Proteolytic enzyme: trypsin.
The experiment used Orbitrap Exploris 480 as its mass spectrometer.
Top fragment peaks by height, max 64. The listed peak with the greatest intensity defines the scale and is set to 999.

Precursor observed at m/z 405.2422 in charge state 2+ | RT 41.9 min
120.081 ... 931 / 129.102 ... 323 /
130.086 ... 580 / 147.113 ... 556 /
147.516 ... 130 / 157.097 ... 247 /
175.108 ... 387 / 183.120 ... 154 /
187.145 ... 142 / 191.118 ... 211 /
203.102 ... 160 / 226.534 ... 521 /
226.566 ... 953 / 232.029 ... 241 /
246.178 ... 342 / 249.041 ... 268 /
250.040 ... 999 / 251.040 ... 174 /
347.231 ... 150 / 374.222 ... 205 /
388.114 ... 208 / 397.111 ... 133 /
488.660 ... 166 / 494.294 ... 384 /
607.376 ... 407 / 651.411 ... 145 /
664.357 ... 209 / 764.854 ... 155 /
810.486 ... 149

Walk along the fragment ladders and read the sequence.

The neutral mass calculated from the precursor m/z 405.2422 and charge 2+ is 808.470 Da.

y series, read from the C-terminus, beginning at water plus a proton (19.018):
y1 147.113: +128.095 = K
y2 246.178: +99.065 = V
y3 347.231: +101.053 = T
y4 494.294: +147.063 = F
y5 607.376: +113.082 = L/I
Remaining mass between the last y ion and MH+: 202.10 = maybe T + T

Putting the steps together: [202.10 Da]LFTVK. This is not a full sequence. L = Leu or Ile.

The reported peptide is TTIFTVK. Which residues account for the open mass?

TT accounts for the 202.10 gap (calc. 202.095).
Total: 808.469 Da calculated, 808.470 Da from the precursor.

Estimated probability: 99%
Peak annotations: 120.081 [Imm-F], 130.086 [y1-NH3], 147.113 [y1], 607.376 [y5], 175.108 [a2], 494.294 [y4], 246.178 [y2], 129.102 [y1-H2O], 203.102 [b2], 347.231 [y3]